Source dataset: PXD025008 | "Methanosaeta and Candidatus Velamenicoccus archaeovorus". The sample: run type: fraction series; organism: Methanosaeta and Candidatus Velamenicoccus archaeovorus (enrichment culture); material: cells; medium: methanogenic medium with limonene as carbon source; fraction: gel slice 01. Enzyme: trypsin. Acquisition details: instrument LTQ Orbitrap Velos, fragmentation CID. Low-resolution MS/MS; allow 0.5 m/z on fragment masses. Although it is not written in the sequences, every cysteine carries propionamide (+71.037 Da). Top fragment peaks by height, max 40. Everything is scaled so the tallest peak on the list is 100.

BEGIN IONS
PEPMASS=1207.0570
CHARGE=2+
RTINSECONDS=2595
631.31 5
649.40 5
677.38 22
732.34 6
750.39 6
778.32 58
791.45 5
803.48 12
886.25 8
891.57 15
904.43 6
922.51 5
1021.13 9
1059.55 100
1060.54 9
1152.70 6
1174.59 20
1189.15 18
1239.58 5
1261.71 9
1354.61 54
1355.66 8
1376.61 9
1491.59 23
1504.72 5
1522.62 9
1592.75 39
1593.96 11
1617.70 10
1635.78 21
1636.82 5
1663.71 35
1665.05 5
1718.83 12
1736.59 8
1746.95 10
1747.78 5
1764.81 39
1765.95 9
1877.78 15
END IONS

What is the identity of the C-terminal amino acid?
Arginine, R.

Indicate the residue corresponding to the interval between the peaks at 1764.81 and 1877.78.
The two peaks differ by 112.97; this matches leucine or isoleucine (L/I), residue mass 113.08.

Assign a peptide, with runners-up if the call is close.
AETAYITATDDSDPALTTTGQDR (99%)

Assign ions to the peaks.
1059.55 = y10; 778.32 = y7; 1354.61 = b13; 1592.75 = y15; 1764.81 = y17; 1663.71 = y16; 1491.59 = y14; 677.38 = y6; 1635.78 = b16; 1174.59 = y11; 891.57 = y8; 1877.78 = y18; 803.48 = b8-18; 1718.83 = b17-18; 1617.70 = b16-18; 1522.62 = b15; 1376.61 = y13; 1060.54 = y10 iso1; 1765.95 = y17 iso1; 1021.13 = y19(2+); 1261.71 = y12; 1355.66 = b13 iso1; 750.39 = b7; 904.43 = b9-18; 732.34 = b7-18; 1152.70 = b11; 1504.72 = b15-18; 649.40 = b6; 1636.82 = b16 iso1; 922.51 = b9; 1239.58 = b12